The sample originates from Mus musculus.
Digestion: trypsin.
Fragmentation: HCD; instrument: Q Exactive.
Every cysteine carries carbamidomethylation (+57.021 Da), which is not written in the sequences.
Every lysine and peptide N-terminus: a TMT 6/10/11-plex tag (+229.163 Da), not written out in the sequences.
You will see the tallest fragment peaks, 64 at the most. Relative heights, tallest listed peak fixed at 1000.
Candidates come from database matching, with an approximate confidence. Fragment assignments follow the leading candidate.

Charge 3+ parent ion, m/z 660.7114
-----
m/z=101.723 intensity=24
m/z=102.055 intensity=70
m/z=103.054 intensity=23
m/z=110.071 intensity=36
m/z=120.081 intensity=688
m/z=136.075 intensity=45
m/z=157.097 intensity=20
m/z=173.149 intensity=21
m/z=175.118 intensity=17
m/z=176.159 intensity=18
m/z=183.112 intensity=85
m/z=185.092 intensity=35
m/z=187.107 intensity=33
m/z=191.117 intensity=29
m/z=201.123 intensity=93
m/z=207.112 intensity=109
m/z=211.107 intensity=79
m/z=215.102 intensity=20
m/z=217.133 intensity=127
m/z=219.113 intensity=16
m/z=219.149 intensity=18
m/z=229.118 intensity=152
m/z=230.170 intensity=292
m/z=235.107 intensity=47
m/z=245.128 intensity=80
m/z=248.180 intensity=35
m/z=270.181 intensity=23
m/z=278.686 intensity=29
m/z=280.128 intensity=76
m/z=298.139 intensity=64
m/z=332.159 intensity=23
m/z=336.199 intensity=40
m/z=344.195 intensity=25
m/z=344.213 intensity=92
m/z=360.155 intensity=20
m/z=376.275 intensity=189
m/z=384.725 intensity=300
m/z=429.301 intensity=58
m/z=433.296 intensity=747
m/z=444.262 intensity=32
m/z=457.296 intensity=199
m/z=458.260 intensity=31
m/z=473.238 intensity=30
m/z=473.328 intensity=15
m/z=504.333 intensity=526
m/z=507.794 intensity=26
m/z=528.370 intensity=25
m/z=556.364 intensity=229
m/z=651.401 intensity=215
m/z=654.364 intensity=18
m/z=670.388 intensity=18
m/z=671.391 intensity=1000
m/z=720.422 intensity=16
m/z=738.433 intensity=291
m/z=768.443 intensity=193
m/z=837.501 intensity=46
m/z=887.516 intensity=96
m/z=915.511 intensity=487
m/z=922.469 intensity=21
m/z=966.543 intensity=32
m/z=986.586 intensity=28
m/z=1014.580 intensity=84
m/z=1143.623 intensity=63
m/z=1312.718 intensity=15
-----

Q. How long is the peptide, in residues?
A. It contains 14 residues.

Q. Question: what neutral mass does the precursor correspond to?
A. The expression (m/z − 1.00728) × 3 evaluates to 1979.112 Da.

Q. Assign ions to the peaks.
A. 376.275 is y1, 433.296 is y2, 504.333 is y3, 651.401 is y4, 738.433 is y5, 837.501 is y6, 966.543 is y7, 344.213 is b1, 457.296 is b2, 556.364 is b3, 671.391 is b4, 768.443 is b5, 915.511 is b6, 1014.580 is b7, 1143.623 is b8, 720.422 is y5-H2O, 654.364 is b4-NH3, 429.301 is a2, 528.370 is a3, 887.516 is a6, 986.586 is a7, 187.107 is internal VS, 191.117 is internal FA-CO, 201.123 is internal VE-CO, 207.112 is internal SF-CO, 211.107 is internal VE-H2O, 215.102 is internal VD, 217.133 is internal PF-CO, 219.113 is internal FA, 229.118 is internal VE, 235.107 is internal SF, 245.128 is internal PF, 344.195 is internal PFV, 360.155 is internal DPF, 473.238 is internal PFVE, 102.055 is imm E, 120.081 is imm F, 230.170 is tag ion

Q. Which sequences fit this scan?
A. NLVDPFVEVSFAGK - 99%

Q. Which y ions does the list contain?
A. y1, y2, y3, y4, y5, y6 and y7.

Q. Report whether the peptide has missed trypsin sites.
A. None were missed.

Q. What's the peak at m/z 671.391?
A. The ion at m/z 671.391 is b4, corresponding to the first 4 residues (NLVD), charge 1+.

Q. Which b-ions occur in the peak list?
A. b1, b2, b3, b4, b5, b6, b7 and b8.